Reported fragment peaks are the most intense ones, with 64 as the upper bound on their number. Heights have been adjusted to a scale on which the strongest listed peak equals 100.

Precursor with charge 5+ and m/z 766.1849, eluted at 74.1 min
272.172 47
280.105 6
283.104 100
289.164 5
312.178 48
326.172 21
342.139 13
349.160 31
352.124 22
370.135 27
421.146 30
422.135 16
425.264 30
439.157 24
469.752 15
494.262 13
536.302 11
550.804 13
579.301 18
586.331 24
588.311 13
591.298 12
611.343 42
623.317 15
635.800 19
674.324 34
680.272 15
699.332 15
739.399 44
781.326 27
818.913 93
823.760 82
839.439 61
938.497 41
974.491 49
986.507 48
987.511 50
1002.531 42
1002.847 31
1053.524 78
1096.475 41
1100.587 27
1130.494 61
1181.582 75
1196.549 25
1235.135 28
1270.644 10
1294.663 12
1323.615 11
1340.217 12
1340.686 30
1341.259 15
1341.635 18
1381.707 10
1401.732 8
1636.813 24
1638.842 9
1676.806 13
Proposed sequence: EGNSSPNHPVEPLPLGSDHLLPSASIQDAQQWLHR
Posterior probability: 90%
Modified residues: none
Elemental formula: C167H256N50O54
Calculated mass: 3825.8823 Da
Precursor error: +1.5 ppm
Explained intensity: 52%
Cleavages seen: 12 of 34
Species: Mus musculus
Precursor neutral mass: 3825.888 Da
Order not fixed by the main ion series: E1-E11, P12-L13, P14-L21, P22-A24, A29-Q30, H34-R35
Peak identities: 283.104 [b3-H2O] | 312.178 [y2] | 326.172 [internal PVE] | 349.160 [internal PNH] | 370.135 [b4-H2O] | 425.264 [y3] | 469.752 [y7++] | 591.298 [y9++] | 611.343 [y4] | 674.324 [internal PNHPVE] | 739.399 [y5] | 818.913 [y14++] | 823.760 [y22+++] | 938.497 [y7] | 1053.524 [y8] | 1130.494 [b11-H2O] | 1181.582 [y9] | 1235.135 [y22++] | 1294.663 [y10] | 1340.217 [y24++] | 1381.707 [y11] | 1636.813 [y14]

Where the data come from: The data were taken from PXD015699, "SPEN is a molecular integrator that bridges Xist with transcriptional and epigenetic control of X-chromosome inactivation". Species: Mus musculus. The study asks how the Xist-binding protein SPEN mediates gene silencing during X-chromosome loss of activity in mouse embryos and embryonic stem cells. Proteomics after GFP-trap pull-down from nuclear extracts was used to identify protein partners of SPEN's SPOC domain. Conditions of this sample: material: nuclear extract; extract: GFP-trap immunoprecipitate. The proteins had been digested by trypsin. Spectra were recorded on Q Exactive HF-X using HCD fragmentation.